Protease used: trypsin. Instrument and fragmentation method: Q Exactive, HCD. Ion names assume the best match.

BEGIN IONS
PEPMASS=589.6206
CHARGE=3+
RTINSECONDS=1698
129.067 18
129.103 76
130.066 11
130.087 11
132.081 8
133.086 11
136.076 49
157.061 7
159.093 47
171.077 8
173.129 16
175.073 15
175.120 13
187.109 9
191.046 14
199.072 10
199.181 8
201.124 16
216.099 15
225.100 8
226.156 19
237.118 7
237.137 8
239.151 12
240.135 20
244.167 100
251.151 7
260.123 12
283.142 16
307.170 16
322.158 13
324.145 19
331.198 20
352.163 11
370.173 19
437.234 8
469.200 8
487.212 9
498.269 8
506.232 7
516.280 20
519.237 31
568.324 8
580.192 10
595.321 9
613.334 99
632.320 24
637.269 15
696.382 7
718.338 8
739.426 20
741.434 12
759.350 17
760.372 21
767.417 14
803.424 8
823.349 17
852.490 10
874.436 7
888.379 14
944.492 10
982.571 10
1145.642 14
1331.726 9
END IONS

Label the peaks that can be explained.
244.167 -> y2; 506.232 -> y4; 637.269 -> y5; 823.349 -> y6; 519.237 -> b4; 260.123 -> b4++; 632.320 -> b5; 760.372 -> b6; 944.492 -> b8; 129.103 -> y1-H2O; 130.087 -> y1-NH3; 226.156 -> y2-H2O; 759.350 -> y6-CH4SO; 568.324 -> b5-CH4SO; 696.382 -> b6-CH4SO; 767.417 -> b7-CH4SO; 580.192 -> int WMM[Oxidation]D; 159.093 -> immonium W

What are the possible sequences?
1) RM[Oxidation]NTLQAIWMM[Oxidation]DPK - 90%
2) RM[Oxidation]NTLQAIWM[Oxidation]MDPK - 5%
Too few site-determining ions to place the modification firmly.